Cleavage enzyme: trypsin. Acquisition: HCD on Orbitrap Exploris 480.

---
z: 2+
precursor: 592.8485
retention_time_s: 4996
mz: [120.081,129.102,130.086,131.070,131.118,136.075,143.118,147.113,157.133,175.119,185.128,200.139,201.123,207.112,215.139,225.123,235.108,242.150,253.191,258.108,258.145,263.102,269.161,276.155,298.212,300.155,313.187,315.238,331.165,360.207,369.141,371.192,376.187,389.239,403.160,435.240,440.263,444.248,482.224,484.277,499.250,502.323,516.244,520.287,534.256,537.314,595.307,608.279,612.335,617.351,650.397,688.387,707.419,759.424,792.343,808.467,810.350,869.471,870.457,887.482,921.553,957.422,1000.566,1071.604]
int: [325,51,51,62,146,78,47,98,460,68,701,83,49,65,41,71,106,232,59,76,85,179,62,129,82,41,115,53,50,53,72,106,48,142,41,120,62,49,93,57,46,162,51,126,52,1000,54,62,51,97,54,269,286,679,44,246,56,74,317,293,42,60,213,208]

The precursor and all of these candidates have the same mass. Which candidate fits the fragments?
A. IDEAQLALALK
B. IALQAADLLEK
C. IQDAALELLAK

Choice B, IALQAADLLEK. The number of matched b and y ions is 2 for A, 13 for B and 5 for C.

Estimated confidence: 99%
What each peak is:
m/z 129.102: y1-H2O
m/z 130.086: y1-NH3
m/z 147.113: y1
m/z 157.133: a2
m/z 185.128: b2
m/z 242.150: internal-LQ
m/z 258.108: internal-AAD
m/z 258.145: y2-H2O
m/z 276.155: y2
m/z 298.212: b3
m/z 300.155: internal-ADL
m/z 313.187: internal-ALQ
m/z 371.192: internal-AADL
m/z 389.239: y3
m/z 435.240: y8-H2O++
m/z 444.248: y8++
m/z 502.323: y4
m/z 617.351: y5
m/z 688.387: y6
m/z 759.424: y7
m/z 869.471: y8-H2O
m/z 870.457: y8-NH3
m/z 887.482: y8
m/z 1000.566: y9
m/z 1071.604: y10
Probably co-isolated: FDLTGIPPAPR, charge 2, m/z 592.33; its peaks: y1 175.119, b2 263.102, b3 376.187, y4 440.263, b5 534.256, y5 537.314, y6 650.397, y7 707.419, y8 808.467, y9 921.553